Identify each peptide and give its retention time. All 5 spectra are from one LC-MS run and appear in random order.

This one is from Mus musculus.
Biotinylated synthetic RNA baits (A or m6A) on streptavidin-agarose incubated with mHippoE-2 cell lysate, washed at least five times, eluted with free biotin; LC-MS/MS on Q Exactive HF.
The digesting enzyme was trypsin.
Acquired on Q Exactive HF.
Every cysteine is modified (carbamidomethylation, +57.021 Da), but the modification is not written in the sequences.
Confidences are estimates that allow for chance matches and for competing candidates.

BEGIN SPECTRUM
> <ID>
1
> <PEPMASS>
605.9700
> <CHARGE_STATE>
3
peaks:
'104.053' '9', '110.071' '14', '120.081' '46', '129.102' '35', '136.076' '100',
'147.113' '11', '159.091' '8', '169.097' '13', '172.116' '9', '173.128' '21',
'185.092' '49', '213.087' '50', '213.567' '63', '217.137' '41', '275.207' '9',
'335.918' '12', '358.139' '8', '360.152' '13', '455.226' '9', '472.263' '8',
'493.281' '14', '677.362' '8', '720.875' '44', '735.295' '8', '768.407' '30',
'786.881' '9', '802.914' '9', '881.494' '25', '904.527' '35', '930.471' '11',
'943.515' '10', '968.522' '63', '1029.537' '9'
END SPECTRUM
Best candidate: DPYSGNTISLFQAM[+15.9949]KK - confident, 99%
Matched peaks:
imm. M 104.053
imm. F 120.081
y1-H2O 129.102
imm. Y 136.076
y1 147.113
a2 185.092
b2 213.087
y2 275.207
b3-H2O 358.139
int SGNT 360.152
y4 493.281
y12(2+) 677.362
y13(2+) 720.875
b7 735.295
y6 768.407
y7 881.494
y8-CH4SO 904.527
y8 968.522
Retention time: 58.6 min

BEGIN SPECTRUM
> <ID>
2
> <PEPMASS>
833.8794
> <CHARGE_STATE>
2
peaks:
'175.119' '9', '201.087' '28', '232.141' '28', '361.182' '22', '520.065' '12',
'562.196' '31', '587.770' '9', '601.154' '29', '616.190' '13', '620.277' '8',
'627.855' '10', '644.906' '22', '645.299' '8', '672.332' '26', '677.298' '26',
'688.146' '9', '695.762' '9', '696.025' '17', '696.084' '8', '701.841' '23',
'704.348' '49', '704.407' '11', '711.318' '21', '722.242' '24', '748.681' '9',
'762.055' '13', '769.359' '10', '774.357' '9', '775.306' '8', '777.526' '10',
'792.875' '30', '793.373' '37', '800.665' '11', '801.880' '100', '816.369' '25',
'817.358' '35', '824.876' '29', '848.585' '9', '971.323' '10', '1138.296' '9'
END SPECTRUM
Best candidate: EALNSCNKM[+15.9949]EIEGR - confident, 99%
Matched peaks:
y1 175.119
b2 201.087
y2 232.141
y3 361.182
y10(2+) 620.277
y11-CH4SO(2+) 645.299
y11(2+) 677.298
y13(2+) 769.359
prec-CH4SO(2+) 801.880
prec-H2O(2+) 824.876
Retention time: 31.1 min

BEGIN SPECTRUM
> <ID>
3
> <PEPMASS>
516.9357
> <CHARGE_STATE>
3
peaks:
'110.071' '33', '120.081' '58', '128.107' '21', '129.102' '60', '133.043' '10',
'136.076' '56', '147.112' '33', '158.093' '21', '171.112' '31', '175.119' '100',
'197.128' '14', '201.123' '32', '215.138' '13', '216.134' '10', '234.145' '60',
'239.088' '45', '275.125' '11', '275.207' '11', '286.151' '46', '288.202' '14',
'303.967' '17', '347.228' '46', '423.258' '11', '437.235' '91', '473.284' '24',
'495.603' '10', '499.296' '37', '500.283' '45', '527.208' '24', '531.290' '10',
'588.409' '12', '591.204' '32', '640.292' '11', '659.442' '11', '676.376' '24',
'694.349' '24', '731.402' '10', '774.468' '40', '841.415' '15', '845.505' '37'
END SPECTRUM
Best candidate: M[+15.9949]EEQGLADASLLKK - confident, 99%
Matched peaks:
y1-H2O 129.102
y1 147.112
y2 275.207
y8(2+) 423.258
prec-CH4SO(3+) 495.603
b5-CH4SO 527.208
y5 588.409
b5 591.204
b6-CH4SO 640.292
y6 659.442
y7 774.468
y8 845.505
Retention time: 47.2 min

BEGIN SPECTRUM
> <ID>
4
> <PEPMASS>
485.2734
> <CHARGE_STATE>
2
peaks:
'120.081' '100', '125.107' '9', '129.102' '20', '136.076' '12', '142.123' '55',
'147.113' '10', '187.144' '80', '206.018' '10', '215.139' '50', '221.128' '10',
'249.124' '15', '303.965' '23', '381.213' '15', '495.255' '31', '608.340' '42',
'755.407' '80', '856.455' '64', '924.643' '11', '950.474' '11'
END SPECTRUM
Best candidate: LTFLNSFK - confident, 99%
Matched peaks:
imm. F 120.081
y1-H2O 129.102
y1 147.113
a2 187.144
b2 215.139
int TF-CO 221.128
int TF 249.124
y3 381.213
y4 495.255
y5 608.340
y6 755.407
y7 856.455
Retention time: 67.9 min

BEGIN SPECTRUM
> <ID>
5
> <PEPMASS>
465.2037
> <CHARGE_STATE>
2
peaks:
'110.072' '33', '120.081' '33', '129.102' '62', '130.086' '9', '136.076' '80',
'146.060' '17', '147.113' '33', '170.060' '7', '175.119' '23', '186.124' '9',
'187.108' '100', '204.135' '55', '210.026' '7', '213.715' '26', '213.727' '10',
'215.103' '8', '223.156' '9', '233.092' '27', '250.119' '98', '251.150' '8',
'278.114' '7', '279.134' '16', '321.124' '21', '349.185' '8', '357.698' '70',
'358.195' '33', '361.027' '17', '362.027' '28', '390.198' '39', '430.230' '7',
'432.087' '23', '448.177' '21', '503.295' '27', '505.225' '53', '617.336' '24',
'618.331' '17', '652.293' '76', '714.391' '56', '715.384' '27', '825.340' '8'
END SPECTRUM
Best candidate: NYFDGEGK - confident, 99%
Matched peaks:
imm. F 120.081
y1-H2O 129.102
y1-NH3 130.086
imm. Y 136.076
y1 147.113
y2-H2O 186.124
y2-NH3 187.108
y2 204.135
a2 250.119
b2 278.114
y4 390.198
y5 505.225
y6 652.293
Retention time: 35.3 min